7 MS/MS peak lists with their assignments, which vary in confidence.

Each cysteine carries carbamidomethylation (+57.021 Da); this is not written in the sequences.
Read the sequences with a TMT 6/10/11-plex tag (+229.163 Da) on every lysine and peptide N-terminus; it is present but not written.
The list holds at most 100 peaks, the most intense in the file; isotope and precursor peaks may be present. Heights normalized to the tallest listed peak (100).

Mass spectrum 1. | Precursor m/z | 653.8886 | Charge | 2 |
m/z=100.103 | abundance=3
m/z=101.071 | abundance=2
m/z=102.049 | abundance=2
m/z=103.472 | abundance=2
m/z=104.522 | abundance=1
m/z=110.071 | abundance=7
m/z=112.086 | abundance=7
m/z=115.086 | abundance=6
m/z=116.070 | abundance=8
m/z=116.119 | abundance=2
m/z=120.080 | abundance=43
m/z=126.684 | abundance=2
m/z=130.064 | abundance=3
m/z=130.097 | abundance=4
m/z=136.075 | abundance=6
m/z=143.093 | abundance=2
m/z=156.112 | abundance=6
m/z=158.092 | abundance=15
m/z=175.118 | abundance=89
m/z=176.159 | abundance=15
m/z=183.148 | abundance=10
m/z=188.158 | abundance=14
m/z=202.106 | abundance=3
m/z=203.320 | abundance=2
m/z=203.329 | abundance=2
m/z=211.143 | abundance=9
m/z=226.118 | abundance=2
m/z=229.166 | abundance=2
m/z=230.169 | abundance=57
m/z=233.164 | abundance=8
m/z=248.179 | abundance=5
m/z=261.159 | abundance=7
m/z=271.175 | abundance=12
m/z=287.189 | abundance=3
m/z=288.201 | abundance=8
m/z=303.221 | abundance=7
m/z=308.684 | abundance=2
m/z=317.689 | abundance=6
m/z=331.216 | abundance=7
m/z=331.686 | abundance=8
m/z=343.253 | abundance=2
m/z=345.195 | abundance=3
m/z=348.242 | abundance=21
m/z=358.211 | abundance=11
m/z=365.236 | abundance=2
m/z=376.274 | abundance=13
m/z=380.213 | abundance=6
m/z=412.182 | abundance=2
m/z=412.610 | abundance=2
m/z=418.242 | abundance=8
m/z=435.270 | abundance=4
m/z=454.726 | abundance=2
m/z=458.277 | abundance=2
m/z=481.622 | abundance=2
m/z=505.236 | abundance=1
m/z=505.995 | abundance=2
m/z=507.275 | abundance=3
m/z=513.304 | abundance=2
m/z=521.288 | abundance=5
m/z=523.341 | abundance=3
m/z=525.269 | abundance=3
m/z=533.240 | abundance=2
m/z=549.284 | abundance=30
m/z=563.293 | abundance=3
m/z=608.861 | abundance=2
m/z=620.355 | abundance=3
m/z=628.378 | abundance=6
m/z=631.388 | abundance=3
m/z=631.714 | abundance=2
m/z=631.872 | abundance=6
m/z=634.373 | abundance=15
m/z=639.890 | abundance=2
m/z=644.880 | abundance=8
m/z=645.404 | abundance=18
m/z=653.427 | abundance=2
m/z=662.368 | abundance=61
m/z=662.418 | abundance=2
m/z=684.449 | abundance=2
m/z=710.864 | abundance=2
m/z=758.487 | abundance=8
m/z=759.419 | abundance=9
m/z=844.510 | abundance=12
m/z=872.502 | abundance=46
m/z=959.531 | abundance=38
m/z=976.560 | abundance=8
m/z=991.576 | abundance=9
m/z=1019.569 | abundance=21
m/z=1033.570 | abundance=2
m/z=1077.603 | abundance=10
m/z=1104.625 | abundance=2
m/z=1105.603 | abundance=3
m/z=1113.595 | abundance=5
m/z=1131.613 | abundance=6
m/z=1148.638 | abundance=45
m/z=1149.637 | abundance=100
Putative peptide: TW(diox)LPLFLR - high, 90%
Mods: dioxidation on W2
Molecular formula: C61[13C]4H100N13[15N]O14
Theoretical neutral mass: 1305.7648 Da
Observed mass: 1305.763 Da
Fragment assignments: R-NH3 immonium at 112.09 | F immonium at 120.08 | y1-NH3+ at 158.09 | y1+ at 175.12 | internal-LP-CO at 183.15 | internal-LP at 211.14 | intact tag at 230.17 | internal-LF-CO at 233.16 | internal-LF at 261.16 | y2-NH3+ at 271.18 | y2+ at 288.20 | a1+ at 303.22 | b1+ at 331.22 | internal-PLF at 358.21 | y3-NH3+ at 418.24 | y3+ at 435.27 | a2+ at 521.29 | b2+ at 549.28 | y5-NH3+ at 628.38 | a3+ at 634.37 | prec-H2O++ at 644.88 | y5+ at 645.40 | b3+ at 662.37 | y6+ at 758.49 | b4+ at 759.42 | a5+ at 844.51 | b5+ at 872.50 | y7-NH3+ at 959.53 | y7+ at 976.56 | a6+ at 991.58 | b6+ at 1019.57

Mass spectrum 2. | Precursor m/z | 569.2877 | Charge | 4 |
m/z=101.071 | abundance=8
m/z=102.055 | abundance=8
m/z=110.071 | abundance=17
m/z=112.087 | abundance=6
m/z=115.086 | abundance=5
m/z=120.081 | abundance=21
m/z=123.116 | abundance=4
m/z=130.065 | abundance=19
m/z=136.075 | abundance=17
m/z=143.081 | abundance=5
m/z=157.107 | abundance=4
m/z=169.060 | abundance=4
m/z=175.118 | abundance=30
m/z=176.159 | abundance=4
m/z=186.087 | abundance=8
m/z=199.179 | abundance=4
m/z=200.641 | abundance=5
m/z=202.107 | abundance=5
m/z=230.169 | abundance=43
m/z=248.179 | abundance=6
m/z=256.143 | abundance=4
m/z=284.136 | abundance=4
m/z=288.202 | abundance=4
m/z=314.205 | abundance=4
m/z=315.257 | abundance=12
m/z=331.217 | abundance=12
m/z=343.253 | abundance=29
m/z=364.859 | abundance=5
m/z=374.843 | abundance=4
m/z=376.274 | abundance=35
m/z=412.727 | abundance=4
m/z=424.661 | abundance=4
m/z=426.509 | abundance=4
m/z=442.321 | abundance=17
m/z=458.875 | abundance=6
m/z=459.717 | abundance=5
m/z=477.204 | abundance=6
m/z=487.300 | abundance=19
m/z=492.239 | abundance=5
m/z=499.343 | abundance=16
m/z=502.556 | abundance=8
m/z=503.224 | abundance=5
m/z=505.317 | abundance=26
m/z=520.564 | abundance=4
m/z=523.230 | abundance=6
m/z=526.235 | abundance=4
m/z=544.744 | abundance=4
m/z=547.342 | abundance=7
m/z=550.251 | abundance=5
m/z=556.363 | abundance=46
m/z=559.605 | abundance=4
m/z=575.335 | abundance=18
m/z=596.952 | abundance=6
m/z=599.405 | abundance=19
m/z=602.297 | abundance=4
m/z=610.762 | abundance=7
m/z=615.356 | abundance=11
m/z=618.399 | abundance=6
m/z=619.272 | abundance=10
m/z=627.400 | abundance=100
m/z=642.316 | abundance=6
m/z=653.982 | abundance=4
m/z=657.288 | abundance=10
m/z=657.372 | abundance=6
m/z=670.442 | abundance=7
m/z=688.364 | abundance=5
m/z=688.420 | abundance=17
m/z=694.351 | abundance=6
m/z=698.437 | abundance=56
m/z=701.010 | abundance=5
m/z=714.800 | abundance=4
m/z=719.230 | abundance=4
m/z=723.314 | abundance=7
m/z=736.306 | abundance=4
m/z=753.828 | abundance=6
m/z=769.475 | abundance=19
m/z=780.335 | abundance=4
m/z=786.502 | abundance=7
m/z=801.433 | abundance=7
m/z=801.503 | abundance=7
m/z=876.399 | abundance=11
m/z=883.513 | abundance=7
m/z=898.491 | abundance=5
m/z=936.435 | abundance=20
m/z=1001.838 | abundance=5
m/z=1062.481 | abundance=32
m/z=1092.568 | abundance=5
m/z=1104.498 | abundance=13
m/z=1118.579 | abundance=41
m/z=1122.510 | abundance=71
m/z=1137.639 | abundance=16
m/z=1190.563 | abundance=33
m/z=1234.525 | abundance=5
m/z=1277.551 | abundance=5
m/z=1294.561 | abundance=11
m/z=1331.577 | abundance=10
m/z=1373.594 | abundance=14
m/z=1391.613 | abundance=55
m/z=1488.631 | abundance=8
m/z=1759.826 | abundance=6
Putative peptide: IVGGAAANPGDWPWQAQLR with a calcium ion in place of two protons (+37.947 Da); the site is not settled - high, 90%
Observed mass: 2273.122 Da
Fragment assignments: Q immonium at 101.07 | R-NH3 immonium at 112.09 | internal-AA-CO at 115.09 | internal-AA at 143.08 | y1-H2O+ at 157.11 | y1+ at 175.12 | internal-AN at 186.09 | intact tag at 230.17 | internal-WP-CO at 256.14 | internal-WP at 284.14 | y2+ at 288.20 | a1+ at 315.26 | b1+ at 343.25 | b2+ at 442.32 | y4+ at 487.30 | b3+ at 499.34 | b4+ at 556.36 | a5+ at 599.41 | y9-NH3++ at 610.76 | y5+ at 615.36 | y9++ at 619.27 | b5+ at 627.40 | a6+ at 670.44 | b6+ at 698.44 | b7+ at 769.48 | y13-NH3++ at 780.34 | y6+ at 801.43 | b8+ at 883.51 | y7+ at 898.49 | b11+ at 1190.56 | y10+ at 1294.56 | y11-H2O+ at 1373.59 | y11+ at 1391.61 | y12-NH3+ at 1488.63

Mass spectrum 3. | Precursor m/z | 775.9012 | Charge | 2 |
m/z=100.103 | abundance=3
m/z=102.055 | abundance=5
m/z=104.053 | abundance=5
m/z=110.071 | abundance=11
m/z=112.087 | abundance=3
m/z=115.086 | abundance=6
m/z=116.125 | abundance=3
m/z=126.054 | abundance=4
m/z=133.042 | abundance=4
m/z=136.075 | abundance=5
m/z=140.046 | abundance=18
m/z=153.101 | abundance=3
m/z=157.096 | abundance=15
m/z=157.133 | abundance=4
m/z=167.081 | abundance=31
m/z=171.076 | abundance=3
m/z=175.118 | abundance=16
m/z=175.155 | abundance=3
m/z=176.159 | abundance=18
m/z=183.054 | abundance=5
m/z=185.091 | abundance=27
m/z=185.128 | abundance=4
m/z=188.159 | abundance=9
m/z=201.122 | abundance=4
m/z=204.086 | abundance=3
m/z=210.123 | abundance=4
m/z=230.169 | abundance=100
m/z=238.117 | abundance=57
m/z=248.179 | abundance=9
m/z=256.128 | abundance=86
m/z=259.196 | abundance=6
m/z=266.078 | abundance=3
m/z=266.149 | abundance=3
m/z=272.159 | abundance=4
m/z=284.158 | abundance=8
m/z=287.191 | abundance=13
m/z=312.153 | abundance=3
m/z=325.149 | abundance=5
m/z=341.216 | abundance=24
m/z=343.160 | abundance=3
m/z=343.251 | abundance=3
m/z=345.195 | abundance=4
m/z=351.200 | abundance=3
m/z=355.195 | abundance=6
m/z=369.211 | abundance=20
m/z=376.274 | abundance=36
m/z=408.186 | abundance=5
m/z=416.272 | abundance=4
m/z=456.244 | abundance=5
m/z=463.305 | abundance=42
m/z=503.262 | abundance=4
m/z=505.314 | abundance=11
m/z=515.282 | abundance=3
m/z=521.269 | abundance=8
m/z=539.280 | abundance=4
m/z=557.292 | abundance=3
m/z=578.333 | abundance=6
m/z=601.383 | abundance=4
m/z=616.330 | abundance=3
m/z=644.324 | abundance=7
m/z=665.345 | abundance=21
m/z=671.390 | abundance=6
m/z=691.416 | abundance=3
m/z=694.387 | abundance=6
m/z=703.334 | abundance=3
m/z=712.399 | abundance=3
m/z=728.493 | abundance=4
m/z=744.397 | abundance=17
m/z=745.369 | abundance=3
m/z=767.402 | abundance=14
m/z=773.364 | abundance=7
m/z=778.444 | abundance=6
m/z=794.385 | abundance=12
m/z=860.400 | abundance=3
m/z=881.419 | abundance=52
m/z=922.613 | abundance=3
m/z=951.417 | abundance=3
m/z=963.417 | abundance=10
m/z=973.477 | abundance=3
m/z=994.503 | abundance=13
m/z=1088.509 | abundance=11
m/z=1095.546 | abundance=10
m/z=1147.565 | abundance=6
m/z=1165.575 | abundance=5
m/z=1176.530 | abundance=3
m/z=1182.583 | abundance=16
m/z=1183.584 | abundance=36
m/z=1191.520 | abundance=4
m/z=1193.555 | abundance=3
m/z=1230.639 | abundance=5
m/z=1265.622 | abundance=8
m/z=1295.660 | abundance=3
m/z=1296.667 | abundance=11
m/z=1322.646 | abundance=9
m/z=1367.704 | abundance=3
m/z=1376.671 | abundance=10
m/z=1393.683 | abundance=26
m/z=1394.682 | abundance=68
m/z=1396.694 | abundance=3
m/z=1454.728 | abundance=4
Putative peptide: GPMEESIDSK - high, 85%
Mods: only the fixed ones
Molecular formula: C60[13C]8H113N13[15N]2O23S
Theoretical neutral mass: 1549.8064 Da
Observed mass: 1549.788 Da
Fragment assignments: E immonium at 102.06 | M immonium at 104.05 | intact tag at 230.17 | a1+ at 259.20 | b1+ at 287.19 | y1+ at 376.27 | y2+ at 463.31 | b3+ at 515.28 | y3+ at 578.33 | a4+ at 616.33 | b4+ at 644.32 | y4+ at 691.42 | a5+ at 745.37 | b5+ at 773.36 | y5+ at 778.44 | b6+ at 860.40 | b7+ at 973.48 | b8+ at 1088.51

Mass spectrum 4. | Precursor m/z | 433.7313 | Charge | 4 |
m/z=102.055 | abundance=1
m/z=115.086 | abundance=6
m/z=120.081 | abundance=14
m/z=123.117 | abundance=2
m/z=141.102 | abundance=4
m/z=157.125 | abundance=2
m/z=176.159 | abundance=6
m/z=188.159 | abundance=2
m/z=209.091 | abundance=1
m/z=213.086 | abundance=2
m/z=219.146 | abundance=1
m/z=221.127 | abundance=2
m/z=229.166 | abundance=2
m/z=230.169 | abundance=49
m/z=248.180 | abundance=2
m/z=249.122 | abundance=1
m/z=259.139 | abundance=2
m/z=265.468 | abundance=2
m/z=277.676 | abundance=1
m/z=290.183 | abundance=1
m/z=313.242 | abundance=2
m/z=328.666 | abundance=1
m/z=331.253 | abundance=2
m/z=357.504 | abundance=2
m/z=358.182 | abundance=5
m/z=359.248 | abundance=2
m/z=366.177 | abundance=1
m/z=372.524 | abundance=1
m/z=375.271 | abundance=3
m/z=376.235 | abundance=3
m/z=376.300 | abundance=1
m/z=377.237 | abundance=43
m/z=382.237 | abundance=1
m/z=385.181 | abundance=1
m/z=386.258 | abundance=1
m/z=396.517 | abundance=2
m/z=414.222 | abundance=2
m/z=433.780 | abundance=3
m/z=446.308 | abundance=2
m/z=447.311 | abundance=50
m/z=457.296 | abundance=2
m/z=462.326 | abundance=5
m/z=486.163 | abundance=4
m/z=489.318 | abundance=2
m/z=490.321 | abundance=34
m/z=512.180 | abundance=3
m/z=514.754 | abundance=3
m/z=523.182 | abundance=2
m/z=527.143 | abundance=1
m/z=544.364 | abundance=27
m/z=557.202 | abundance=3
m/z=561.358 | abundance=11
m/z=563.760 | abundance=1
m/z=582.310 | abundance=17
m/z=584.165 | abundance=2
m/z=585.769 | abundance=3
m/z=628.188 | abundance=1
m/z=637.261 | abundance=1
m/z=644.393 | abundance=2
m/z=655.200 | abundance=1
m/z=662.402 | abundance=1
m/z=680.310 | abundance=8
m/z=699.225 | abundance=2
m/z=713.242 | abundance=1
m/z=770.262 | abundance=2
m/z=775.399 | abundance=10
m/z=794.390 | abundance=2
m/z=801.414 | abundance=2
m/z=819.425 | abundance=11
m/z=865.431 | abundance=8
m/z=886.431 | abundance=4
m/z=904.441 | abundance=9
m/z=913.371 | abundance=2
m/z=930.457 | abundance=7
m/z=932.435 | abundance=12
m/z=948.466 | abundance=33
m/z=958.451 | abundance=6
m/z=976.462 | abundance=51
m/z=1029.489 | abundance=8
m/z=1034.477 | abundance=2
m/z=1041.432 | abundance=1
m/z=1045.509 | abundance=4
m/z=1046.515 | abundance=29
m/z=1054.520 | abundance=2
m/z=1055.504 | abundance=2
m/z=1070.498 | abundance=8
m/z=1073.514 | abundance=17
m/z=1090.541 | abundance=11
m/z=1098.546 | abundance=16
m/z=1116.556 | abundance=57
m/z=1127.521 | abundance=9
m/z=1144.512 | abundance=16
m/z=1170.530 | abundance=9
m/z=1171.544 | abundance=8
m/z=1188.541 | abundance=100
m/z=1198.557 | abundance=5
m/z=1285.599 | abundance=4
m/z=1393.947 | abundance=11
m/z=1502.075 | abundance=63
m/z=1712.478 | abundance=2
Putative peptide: FLATFEPDPAK and a calcium ion in place of two protons (+37.947 Da), position not fixed by the fragments - high, 90%
Observed mass: 1730.896 Da
Fragment assignments: F immonium at 120.08 | internal-PD at 213.09 | internal-TF-CO at 221.13 | intact tag at 230.17 | internal-TF at 249.12 | y1-NH3+ at 359.25 | b1+ at 377.24 | y2+ at 447.31 | a2+ at 462.33 | b2+ at 490.32 | internal-FE(ca)PD at 527.14 | y3+ at 544.36 | b3+ at 561.36 | b4-H2O+ at 644.39 | b4+ at 662.40 | a6+ at 948.47 | b6-H2O+ at 958.45 | b6+ at 976.46 | b7-H2O+ at 1055.50 | y7+ at 1070.50 | b7+ at 1073.51 | b8-H2O+ at 1170.53 | b8-H2O+ M+1 at 1171.54 | b8+ at 1188.54 | b9+ at 1285.60

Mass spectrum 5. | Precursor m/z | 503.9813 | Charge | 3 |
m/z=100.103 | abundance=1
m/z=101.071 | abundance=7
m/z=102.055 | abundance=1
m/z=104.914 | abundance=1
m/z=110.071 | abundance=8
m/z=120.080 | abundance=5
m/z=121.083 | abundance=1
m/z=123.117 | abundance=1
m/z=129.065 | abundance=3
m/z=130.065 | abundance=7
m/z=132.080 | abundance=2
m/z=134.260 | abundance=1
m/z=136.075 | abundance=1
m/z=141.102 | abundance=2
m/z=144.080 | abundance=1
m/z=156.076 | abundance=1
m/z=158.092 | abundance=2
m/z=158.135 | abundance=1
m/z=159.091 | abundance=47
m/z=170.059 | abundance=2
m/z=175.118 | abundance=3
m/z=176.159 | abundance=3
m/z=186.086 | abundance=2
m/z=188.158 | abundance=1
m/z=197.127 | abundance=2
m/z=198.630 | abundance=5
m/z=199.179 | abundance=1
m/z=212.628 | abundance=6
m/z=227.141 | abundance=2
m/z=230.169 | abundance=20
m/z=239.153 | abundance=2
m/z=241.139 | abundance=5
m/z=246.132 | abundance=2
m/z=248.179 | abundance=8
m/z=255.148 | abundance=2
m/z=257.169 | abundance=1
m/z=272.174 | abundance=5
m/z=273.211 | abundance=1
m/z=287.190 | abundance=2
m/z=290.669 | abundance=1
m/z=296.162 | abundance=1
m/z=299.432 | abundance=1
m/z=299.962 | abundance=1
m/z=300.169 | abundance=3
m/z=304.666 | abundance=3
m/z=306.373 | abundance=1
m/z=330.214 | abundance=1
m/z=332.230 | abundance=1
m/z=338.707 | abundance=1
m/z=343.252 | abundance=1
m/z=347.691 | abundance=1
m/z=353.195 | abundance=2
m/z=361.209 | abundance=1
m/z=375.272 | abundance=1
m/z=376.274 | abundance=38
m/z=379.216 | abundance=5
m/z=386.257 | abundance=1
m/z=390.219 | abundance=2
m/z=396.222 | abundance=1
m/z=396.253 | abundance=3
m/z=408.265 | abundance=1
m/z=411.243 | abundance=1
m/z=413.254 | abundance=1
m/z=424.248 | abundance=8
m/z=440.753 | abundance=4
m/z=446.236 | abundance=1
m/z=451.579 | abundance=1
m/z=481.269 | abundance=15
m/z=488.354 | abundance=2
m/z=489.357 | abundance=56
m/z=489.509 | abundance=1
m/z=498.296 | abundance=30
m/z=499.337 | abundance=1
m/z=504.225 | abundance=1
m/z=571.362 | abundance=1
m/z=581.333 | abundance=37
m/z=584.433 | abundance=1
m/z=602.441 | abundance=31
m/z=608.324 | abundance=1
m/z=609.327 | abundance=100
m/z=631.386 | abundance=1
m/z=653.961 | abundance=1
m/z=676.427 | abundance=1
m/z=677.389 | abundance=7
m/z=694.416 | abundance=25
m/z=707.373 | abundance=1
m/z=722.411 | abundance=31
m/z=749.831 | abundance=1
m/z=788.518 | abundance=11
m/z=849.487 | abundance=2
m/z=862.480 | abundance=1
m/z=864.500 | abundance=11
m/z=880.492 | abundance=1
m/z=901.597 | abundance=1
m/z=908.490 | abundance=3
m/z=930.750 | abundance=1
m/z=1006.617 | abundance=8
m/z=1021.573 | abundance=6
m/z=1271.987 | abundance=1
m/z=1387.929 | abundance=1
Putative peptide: GHGQIWLIK - very high, 99%
Mods: only the fixed ones
Molecular formula: C66[13C]8H118N16[15N]2O15
Theoretical neutral mass: 1508.9233 Da
Observed mass: 1508.922 Da
Fragment assignments: Q immonium at 101.07 | H immonium at 110.07 | internal-GQ-CO at 158.09 | W immonium at 159.09 | internal-GQ at 186.09 | b2++ at 212.63 | intact tag at 230.17 | b3++ at 241.14 | internal-IW-CO at 272.17 | b1+ at 287.19 | b4-H2O++ at 296.16 | internal-IW at 300.17 | b5-NH3++ at 353.20 | y1+ at 376.27 | a2+ at 396.25 | internal-IWL at 413.25 | b2+ at 424.25 | b6-NH3++ at 446.24 | b3+ at 481.27 | y2+ at 489.36 | a4+ at 581.33 | y3-H2O+ at 584.43 | y3+ at 602.44 | b4+ at 609.33 | a5+ at 694.42 | b5+ at 722.41 | y4+ at 788.52 | a6+ at 880.49 | y5+ at 901.60 | b6+ at 908.49 | b7+ at 1021.57

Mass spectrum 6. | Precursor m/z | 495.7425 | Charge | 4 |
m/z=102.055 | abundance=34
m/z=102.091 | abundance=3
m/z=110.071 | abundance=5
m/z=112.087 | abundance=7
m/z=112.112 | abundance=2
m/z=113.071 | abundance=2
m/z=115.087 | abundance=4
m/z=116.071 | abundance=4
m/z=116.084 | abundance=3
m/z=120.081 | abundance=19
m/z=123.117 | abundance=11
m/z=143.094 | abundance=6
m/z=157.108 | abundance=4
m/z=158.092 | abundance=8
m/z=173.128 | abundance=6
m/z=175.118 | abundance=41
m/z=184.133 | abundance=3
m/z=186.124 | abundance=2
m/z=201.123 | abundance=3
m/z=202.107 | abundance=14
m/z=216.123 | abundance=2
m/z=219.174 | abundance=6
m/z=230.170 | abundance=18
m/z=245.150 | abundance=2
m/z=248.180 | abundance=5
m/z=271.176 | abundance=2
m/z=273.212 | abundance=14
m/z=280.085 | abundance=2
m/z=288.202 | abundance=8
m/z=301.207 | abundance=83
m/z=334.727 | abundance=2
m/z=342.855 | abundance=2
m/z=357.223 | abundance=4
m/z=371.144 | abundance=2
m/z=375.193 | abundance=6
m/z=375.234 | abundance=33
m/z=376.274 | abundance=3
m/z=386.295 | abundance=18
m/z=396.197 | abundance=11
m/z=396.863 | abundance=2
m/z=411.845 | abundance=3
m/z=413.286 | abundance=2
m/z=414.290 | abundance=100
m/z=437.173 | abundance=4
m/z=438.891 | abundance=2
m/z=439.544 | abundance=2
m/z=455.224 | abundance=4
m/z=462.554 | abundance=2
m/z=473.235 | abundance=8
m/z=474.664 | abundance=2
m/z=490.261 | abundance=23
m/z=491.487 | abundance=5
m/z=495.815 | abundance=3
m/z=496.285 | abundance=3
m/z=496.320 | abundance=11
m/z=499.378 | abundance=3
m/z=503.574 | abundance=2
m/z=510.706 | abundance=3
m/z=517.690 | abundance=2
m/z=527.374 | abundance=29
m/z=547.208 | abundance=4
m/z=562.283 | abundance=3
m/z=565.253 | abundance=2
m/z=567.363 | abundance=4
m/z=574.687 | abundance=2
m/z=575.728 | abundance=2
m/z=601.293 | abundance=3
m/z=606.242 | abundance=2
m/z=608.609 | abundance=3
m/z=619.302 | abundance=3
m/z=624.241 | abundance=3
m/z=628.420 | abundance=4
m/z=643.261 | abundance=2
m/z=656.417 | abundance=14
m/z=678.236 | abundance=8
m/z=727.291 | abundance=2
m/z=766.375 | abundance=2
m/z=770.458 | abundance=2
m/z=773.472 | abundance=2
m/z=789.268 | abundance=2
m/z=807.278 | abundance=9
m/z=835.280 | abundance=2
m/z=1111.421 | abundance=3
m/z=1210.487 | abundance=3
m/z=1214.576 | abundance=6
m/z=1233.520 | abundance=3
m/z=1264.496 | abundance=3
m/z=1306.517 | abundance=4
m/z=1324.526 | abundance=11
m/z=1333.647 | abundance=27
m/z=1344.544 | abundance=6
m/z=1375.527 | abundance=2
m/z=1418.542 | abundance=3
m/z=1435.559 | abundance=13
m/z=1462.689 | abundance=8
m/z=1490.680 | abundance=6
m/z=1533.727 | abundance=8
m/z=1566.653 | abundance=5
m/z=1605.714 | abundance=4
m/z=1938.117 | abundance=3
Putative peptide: none found
Observed mass: 1978.941 Da

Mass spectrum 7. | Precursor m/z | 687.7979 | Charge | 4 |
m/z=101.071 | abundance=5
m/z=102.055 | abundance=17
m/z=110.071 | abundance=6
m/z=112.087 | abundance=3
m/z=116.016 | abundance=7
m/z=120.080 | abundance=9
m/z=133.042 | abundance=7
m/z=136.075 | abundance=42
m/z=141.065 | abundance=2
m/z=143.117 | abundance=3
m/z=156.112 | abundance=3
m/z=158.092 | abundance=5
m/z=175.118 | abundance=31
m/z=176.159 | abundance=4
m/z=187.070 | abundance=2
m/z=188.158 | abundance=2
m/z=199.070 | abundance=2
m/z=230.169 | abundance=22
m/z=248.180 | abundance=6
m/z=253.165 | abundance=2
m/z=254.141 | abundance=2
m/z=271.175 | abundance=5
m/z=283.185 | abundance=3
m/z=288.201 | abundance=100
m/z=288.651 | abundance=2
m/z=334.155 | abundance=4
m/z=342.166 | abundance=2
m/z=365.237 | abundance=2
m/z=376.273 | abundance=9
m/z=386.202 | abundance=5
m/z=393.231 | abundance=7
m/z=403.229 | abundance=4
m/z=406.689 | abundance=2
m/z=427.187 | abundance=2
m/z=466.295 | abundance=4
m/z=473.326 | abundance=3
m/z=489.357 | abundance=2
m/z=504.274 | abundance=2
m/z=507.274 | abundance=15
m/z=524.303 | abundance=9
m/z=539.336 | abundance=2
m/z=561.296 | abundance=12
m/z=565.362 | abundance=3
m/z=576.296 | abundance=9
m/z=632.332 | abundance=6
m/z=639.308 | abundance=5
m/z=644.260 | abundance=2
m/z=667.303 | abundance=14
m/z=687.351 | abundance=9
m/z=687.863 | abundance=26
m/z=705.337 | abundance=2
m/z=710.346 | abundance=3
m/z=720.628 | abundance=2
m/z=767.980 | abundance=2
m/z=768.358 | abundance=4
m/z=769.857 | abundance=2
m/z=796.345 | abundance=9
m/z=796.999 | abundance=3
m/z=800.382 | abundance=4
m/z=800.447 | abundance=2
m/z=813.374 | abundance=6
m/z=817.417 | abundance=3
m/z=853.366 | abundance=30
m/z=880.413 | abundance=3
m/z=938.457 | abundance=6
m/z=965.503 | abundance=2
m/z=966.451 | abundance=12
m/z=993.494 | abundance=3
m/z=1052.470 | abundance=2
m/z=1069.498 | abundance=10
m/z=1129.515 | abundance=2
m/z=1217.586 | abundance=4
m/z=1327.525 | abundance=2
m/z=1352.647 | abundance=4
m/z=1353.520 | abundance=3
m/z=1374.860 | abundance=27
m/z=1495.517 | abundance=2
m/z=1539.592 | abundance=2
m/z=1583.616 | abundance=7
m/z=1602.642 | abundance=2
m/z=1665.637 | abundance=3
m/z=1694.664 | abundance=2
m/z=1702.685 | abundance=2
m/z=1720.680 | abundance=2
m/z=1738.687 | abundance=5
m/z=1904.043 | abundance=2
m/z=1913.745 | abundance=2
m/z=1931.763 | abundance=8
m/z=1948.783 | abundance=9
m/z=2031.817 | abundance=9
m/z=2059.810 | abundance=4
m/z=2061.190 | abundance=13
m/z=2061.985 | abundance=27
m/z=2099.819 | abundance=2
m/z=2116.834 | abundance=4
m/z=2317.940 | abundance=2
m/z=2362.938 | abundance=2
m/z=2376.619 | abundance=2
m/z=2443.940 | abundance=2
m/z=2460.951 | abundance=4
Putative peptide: YNCEGLYTEEGFSNQGAGTDLR, carrying a calcium ion in place of two protons (+37.947 Da) at an undetermined site - high, 90%
Observed mass: 2747.162 Da
Fragment assignments: Q immonium at 101.07 | E immonium at 102.06 | R-NH3 immonium at 112.09 | F immonium at 120.08 | C(cam) immonium at 133.04 | Y immonium at 136.08 | y1-NH3+ at 158.09 | y1+ at 175.12 | internal-EG at 187.07 | intact tag at 230.17 | y2-NH3+ at 271.18 | y2+ at 288.20 | a1+ at 365.24 | y3-NH3+ at 386.20 | b1+ at 393.23 | y3+ at 403.23 | y4+ at 504.27 | b2+ at 507.27 | y5+ at 561.30 | y6+ at 632.33 | a3+ at 639.31 | b3+ at 667.30 | b4+ at 796.35 | y8-NH3+ at 800.38 | y8+ at 817.42 | b5+ at 853.37 | a6+ at 938.46 | b6+ at 966.45 | b7+ at 1129.52 | b11+ at 1583.62 | b14-H2O+ at 1913.75 | b14+ at 1931.76 | a15+ at 2031.82 | b15+ at 2059.81 | b16-NH3+ at 2099.82 | b16+ at 2116.83 | b20-NH3+ at 2443.94 | b20+ at 2460.95

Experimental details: The biological material was derived from Nematostella vectensis. The protease here was trypsin. Instrument of acquisition: Q Exactive.